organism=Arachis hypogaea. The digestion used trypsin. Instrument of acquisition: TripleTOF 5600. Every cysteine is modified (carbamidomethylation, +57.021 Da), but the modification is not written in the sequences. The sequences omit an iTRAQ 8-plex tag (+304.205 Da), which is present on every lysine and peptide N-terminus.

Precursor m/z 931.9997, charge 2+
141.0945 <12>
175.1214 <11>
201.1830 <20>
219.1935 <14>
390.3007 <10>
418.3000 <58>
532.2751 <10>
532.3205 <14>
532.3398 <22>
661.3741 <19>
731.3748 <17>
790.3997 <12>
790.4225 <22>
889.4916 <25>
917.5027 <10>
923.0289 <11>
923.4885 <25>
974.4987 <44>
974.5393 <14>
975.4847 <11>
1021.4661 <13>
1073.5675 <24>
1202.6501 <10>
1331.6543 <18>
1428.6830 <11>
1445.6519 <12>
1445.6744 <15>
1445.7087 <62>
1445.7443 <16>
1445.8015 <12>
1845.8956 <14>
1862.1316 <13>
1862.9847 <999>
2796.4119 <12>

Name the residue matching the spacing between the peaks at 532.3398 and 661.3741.
The peaks are 129.0343 apart, matching glutamate (E) with residue mass 129.0426.

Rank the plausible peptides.
LNEEVGSVQAAASQR
Est. probability: 99%

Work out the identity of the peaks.
y1 = 175.1214, a1 = 390.3007, b1 = 418.3000, y5 = 532.2751, b2 = 532.3398, b3 = 661.3741, y7 = 731.3748, b4 = 790.4225, b5 = 889.4916, prec-NH3 2+ = 923.4885, y10 = 974.4987, y11 = 1073.5675, y13 = 1331.6543, y14-NH3 = 1428.6830, y14 = 1445.7087, prec = 1862.9847

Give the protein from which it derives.
WIT1/2 N-terminal helical bundle domain-containing protein (Ahy_A03g016214, A0A445E2K3), residues 1167 to 1181; it is shared, with other genes numbering 1.